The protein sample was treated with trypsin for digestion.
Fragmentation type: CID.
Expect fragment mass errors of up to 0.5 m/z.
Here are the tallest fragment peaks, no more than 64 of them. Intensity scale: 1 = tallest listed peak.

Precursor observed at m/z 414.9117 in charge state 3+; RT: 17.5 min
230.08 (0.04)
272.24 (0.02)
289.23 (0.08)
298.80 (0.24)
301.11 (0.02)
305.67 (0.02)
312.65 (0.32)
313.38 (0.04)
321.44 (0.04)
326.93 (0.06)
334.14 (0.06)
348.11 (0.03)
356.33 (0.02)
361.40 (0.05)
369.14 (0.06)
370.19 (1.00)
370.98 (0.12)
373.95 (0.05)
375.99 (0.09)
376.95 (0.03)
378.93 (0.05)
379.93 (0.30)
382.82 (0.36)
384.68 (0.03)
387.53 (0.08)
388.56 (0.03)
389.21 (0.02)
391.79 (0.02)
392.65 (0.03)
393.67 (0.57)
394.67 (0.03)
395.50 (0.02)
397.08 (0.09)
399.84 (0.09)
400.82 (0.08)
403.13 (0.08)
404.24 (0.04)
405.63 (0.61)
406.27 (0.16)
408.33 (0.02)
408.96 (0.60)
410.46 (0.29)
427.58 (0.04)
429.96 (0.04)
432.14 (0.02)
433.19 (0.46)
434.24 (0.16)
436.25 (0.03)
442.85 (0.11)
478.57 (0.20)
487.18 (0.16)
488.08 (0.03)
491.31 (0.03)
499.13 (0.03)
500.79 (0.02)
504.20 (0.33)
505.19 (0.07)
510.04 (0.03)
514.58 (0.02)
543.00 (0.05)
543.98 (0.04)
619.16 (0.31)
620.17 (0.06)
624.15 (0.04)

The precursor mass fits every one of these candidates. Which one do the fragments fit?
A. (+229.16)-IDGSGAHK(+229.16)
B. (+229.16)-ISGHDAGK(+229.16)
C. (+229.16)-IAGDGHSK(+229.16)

B - (+229.16)-ISGHDAGK(+229.16). The b and y ion matches total 4 for A, 11 for B and 3 for C.

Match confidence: very likely, 95%
Labelled peaks:
312.65,b4++
370.19,b5++
405.63,b6++
408.96,prec-H2O+++
433.19,y2
487.18,b3
488.08,b3 iso1
504.20,y3
505.19,y3 iso1
619.16,y4
620.17,y4 iso1